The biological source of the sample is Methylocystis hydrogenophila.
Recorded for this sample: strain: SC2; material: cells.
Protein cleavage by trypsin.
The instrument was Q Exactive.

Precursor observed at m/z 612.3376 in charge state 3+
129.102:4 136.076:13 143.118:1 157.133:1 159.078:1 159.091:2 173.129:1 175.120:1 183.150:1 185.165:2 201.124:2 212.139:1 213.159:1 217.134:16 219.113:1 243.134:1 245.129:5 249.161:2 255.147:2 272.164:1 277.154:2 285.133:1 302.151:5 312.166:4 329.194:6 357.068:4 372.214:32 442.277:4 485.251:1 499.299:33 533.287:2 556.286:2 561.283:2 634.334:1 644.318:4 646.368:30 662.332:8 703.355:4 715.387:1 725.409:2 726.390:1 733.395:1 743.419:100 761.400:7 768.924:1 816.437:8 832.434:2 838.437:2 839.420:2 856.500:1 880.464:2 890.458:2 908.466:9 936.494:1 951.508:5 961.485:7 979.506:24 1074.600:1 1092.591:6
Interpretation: YLFHTVFALPFGLGPR
Reliability: 99%
Modifications: none
Calculated mass: 1833.9930 Da
Error: -1.1 ppm
Matched intensity: 87%
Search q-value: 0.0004
Protein match: Fatty acid hydroxylase (EHO51_09970, A0A3G8M582)
Location: 78-93
Measured neutral mass: 1833.991 Da
Order not fixed by the main ion series: Y1-L2, F3-H4, G14-P15
Peak annotations: 743.419 y7, 499.299 y5, 372.214 y7(2+), 646.368 y6, 979.506 b8, 217.134 int. PF-CO, 136.076 Y immonium, 908.466 b7, 662.332 b5, 961.485 b8-H2O, 761.400 b6, 329.194 y3, 1092.591 b9, 245.129 int. PF, 302.151 int. PFG, 951.508 a8, 442.277 y4, 644.318 b5-H2O, 312.166 y3-NH3, 890.458 b7-H2O, 277.154 b2, 255.147 y2-NH3, 561.283 b4, 201.124 int. TV, 533.287 a4, 249.161 a2, 175.120 y1, 726.390 y7-NH3, 856.500 y8, 634.334 a5, 1074.600 y10, 285.133 int. FH, 485.251 int. FHTV, 219.113 int. FA, 173.129 int. TV-CO